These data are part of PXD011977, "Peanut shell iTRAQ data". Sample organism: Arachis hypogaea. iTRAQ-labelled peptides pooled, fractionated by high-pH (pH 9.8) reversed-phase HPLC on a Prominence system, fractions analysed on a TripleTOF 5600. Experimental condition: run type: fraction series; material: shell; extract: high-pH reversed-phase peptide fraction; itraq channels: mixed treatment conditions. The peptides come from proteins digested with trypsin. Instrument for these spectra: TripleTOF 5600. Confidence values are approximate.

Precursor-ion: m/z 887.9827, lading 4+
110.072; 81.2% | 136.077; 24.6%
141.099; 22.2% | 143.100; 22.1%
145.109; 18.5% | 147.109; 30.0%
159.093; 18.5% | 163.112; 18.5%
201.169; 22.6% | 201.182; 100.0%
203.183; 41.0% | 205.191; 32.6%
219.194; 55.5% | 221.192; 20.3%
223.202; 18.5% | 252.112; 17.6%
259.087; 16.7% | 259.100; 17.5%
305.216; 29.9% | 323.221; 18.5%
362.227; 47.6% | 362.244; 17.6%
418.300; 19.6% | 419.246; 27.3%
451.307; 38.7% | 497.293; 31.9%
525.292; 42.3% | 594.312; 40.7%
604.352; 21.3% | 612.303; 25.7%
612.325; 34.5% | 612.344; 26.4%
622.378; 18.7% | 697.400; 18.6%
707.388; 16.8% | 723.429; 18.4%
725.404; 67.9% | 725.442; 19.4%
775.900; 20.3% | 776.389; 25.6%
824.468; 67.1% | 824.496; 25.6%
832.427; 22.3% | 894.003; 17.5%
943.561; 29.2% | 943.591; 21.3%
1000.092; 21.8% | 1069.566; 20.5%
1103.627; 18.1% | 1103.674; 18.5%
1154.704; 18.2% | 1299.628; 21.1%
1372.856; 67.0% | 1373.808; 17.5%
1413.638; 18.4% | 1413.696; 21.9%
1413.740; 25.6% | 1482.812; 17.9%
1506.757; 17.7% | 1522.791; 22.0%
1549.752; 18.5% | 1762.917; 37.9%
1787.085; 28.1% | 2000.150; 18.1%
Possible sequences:
  [iTRAQ8plex]-GYSLVTSGTENHLVLWDLRPLGLTGNK[iTRAQ8plex], high
Molecular formula: C146[13C]14H258N42[15N]2O46; Matched intensity: 44%; Bonds covered: 15 of 26; Precursor neutral mass: 3547.902 Da
Peak identities:
imm H	110.07
imm Y	136.08
imm W	159.09
b1	362.23
y1	451.31
a2	497.29
b2	525.29
b3-H2O	594.31
b3	612.33
y3	622.38
b4-H2O	707.39
y4	723.43
b4	725.40
b12++	775.90
b5	824.50
b13++	832.43
y14++	943.56
y15++	1000.09
b8	1069.57
y8	1103.67
y10	1372.86
b11	1413.70
b23++	1413.74
b14	1762.92